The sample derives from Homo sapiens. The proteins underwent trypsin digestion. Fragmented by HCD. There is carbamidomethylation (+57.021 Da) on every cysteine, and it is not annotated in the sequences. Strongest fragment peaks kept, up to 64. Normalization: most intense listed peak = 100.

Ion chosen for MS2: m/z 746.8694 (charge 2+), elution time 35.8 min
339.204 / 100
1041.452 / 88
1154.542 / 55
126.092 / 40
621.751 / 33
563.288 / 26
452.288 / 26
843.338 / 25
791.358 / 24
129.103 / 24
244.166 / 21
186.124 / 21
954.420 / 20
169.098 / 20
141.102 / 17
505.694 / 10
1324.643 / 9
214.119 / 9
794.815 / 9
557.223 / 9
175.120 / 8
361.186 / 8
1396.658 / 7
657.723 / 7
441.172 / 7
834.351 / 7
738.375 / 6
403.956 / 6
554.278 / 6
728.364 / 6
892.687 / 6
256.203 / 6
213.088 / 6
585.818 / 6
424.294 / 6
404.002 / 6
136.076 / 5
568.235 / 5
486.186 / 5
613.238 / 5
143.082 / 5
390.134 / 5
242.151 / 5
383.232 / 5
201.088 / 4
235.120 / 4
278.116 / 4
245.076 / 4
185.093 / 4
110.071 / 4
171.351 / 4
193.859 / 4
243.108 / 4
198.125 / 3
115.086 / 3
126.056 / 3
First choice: (+42.01)-PAKLSYTEAEGER, 0.65; or PAK(+42.01)LSYTEAEGER, 0.35
Positional isomers that this scan does not fully resolve.
Protein: Protein cordon-bleu (COBL, O75128)
Protein's organism: Homo sapiens
Explained peaks for the leading candidate:
175.120	y1 +R
361.186	y3 +GE
791.358	y7
954.420	y8 +Y
1041.452	y9 +S
1154.542	y10 +L
339.204	b3 +(+42.01)-PAK
452.288	b4 +L
424.294	a4
201.088	EA internal
136.076	immonium Y